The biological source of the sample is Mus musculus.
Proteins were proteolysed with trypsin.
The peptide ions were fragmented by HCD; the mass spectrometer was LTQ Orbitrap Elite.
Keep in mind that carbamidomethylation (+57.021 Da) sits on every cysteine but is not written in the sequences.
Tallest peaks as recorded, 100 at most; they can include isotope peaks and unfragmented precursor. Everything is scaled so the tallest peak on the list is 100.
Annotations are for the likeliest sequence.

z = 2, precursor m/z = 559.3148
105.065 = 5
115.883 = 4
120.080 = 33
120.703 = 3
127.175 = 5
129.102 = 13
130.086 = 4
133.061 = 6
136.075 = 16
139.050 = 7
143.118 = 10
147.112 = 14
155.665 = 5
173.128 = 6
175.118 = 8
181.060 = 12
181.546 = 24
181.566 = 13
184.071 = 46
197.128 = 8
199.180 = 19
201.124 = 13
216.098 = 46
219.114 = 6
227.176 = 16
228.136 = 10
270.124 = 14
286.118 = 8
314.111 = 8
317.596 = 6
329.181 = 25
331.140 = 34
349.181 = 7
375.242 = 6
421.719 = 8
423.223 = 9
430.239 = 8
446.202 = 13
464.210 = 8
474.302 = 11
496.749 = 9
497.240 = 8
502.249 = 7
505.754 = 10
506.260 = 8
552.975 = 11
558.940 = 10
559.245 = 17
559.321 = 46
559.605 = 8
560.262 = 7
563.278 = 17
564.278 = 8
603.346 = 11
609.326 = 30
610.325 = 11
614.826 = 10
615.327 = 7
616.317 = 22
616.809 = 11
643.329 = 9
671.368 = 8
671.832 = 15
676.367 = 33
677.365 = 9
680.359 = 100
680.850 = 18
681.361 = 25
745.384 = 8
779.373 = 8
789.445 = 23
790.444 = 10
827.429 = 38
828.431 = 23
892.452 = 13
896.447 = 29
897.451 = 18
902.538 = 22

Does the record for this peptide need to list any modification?
No, none to report.

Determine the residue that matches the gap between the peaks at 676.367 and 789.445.
Peak-to-peak difference 113.078; matches leucine or isoleucine (L/I), residue mass 113.084.

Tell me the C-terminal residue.
Arginine, written R.

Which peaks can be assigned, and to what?
mz,ion
175.118,y1
216.098,b2
329.181,b3
349.181,y3
446.202,y4-H2O
464.210,y4
563.278,y5
564.278,y5 M+1
676.367,y6
677.365,y6 M+1
789.445,y7
790.444,y7 M+1
902.538,y8

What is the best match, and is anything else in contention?
SQLLLVDSSR - 99%